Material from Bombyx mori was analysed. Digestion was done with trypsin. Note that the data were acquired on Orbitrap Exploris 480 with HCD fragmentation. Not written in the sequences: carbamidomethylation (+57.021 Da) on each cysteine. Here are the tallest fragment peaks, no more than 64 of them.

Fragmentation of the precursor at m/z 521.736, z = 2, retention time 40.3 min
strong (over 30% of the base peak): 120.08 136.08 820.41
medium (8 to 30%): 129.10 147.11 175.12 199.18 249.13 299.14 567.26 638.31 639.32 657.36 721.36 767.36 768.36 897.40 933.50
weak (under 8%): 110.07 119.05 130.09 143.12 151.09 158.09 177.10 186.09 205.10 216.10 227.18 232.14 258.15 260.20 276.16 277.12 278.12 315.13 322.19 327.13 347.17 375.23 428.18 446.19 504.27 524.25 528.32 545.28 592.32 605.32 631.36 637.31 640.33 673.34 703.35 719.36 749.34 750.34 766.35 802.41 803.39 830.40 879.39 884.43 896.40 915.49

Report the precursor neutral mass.
1041.457 Da, found by subtracting 1.00728 from the m/z and multiplying the difference by 2.

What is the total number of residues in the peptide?
Length: 8 residues.

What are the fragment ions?
175.12 [y1+] | 322.19 [y2+] | 637.31 [y5+] | 766.35 [y6+] | 277.12 [b2+] | 158.09 [y1-NH3+] | 249.13 [a2+] | 120.08 [immonium F]

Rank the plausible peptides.
  FEESNNFR (prob. 0.95)

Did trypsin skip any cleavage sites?
No missed cleavages.

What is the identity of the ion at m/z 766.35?
Identity of m/z 766.35: y6+ - the last 6 residues (ESNNFR), charge 1+.

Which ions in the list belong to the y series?
y1, y2, y5 and y6.

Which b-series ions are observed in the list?
b2.